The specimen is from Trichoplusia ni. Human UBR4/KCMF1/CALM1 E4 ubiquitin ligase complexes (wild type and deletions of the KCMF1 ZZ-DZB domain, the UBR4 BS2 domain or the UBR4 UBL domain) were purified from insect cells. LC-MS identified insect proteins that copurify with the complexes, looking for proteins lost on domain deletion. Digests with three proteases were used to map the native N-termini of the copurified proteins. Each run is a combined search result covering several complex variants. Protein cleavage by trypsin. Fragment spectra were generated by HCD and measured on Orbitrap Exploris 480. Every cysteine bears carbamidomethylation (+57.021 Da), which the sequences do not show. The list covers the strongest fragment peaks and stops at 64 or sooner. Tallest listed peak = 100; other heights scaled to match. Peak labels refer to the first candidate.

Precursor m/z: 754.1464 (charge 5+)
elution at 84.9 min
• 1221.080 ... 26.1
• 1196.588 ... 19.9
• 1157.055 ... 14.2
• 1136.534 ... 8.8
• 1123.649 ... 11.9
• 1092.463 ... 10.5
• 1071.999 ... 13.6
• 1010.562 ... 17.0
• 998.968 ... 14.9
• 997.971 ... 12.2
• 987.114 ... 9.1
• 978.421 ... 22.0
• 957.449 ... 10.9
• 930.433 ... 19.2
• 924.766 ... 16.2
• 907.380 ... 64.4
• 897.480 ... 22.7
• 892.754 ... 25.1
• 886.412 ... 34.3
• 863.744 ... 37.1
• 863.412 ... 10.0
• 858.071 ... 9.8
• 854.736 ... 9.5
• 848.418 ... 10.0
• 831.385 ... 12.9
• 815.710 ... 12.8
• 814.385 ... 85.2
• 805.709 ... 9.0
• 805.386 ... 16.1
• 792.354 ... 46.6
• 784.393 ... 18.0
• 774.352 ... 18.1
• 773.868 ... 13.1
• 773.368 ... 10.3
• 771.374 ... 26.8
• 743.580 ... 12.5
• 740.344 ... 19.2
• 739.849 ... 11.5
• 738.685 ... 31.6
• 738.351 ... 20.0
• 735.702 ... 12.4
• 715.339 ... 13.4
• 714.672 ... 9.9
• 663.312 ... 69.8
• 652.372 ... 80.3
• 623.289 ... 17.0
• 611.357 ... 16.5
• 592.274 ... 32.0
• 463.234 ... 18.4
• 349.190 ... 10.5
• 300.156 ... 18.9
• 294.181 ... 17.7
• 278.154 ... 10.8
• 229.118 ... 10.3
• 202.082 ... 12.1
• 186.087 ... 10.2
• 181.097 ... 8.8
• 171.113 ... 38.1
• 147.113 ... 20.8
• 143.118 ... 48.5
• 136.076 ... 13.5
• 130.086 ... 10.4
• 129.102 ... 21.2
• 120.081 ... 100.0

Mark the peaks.
147.113 y1 +K; 278.154 y2 +M; 349.190 y3 +A; 463.234 y4 +N; 592.274 y5 +E; 663.312 y6 +A; 792.354 y7 +E; 907.380 y8 +D; 978.421 y9 +A; 1092.463 y10 +N; 171.113 b2 +AV; 300.156 b3 +E; 1196.588 b10; 773.368 b13 2+ +PHN[Deamidated]; 738.351 b19 3+; 771.374 b20 3+ +V; 1221.080 b21 2+ +E; 814.385 b21 3+; 863.412 b22 3+ +F; 930.433 b24 3+ +SN; 129.102 y1-H2O; 130.086 y1-NH3; 774.352 y7-H2O; 143.118 a2; 186.087 internal-NA; 202.082 internal-SN; 229.118 internal-VE; 120.081 immonium F; 136.076 immonium Y; 738.685 b19 3+ isotope; 773.868 b13 2+ isotope

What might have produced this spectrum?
{"AVEFPMDRLHPHN[Deamidated]GRGYAYVEFSNADEAENAMK": "95%"}